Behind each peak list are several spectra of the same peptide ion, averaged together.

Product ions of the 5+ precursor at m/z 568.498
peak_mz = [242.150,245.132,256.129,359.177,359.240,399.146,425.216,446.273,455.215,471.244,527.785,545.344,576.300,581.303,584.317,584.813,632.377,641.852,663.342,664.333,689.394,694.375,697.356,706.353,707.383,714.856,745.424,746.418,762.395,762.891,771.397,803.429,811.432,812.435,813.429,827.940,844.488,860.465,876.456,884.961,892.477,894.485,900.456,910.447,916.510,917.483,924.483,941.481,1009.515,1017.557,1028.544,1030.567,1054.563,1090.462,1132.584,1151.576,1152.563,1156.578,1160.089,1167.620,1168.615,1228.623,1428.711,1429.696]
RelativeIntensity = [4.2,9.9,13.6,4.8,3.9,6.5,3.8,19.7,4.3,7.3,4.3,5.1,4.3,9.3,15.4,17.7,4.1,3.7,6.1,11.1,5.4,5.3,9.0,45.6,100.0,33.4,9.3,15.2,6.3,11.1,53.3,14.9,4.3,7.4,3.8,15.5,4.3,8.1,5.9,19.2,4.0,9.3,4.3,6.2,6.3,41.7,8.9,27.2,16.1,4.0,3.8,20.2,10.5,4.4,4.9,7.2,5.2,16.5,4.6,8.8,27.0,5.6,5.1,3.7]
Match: M(+15.99)LNKPVEELNIITC(+57.02)HLGNGGSVSAIR (prob. 0.65); or MLNKPVEELNIITC(+57.02)H(+15.99)LGNGGSVSAIR (prob. 0.25); or MLNKP(+15.99)VEELNIITC(+57.02)HLGNGGSVSAIR (prob. 0.05)
Too few site-determining ions to place the modification firmly.
Source protein: Acetate kinase (ackA, P0A6A3)
Organism: Escherichia coli
Ion assignments, assuming the first:
359.240 → y3
399.146 → internal-TC(+57.02)H
446.273 → y4
455.215 → internal-PVEE
471.244 → internal-VEEL
545.344 → y5
584.317 → y12++
584.813 → y12++ isotope
632.377 → y6
664.333 → y13++
689.394 → y7
714.856 → y14++
746.418 → y8
762.395 → y15-H2O++
762.891 → y15-NH3++
771.397 → y15++
827.940 → y16++
860.465 → y9
876.456 → y17-NH3++
884.961 → y17++
900.456 → y10-NH3
917.483 → y10
1030.567 → y11
1160.089 → y22-NH3++
1167.620 → y12
1168.615 → y22++
1428.711 → y14
1429.696 → y14 isotope

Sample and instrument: In terms of species, the sample is from Escherichia coli. Fragmentation was carried out by HCD.